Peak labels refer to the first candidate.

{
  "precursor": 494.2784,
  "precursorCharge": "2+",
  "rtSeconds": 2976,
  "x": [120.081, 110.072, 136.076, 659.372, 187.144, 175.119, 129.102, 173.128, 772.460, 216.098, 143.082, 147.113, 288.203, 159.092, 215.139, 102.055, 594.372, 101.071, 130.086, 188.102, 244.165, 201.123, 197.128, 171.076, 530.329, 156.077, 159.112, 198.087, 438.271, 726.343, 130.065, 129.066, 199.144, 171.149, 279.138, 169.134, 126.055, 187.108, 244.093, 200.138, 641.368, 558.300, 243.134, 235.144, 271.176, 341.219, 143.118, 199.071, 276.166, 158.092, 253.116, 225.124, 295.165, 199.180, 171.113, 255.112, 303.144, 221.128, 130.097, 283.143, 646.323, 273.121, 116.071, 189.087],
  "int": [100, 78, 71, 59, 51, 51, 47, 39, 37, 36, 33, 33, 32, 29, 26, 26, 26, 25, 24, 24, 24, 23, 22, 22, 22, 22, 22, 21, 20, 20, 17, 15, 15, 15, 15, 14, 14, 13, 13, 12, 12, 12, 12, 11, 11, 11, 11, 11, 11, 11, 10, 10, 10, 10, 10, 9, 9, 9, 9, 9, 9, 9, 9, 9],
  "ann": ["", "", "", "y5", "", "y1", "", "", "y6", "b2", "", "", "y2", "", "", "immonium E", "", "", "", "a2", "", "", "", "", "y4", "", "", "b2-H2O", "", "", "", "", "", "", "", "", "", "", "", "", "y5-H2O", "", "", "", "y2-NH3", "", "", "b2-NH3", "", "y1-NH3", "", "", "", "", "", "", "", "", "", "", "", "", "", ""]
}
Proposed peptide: NTIELEIR [secure]
Modified residues: none; Chemical formula: C42H74N12O15; Monoisotopic mass: 986.5397 Da; Precursor mass error: +2.6 ppm; Matched intensity: 24%; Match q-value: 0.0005; Precursor neutral mass: 986.542 Da; Residues the ladder does not order: N1-T2, L5-E6

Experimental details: The sample originates from Drosophila melanogaster. The proteins underwent trypsin digestion. Which instrument and fragmentation? Q Exactive and HCD.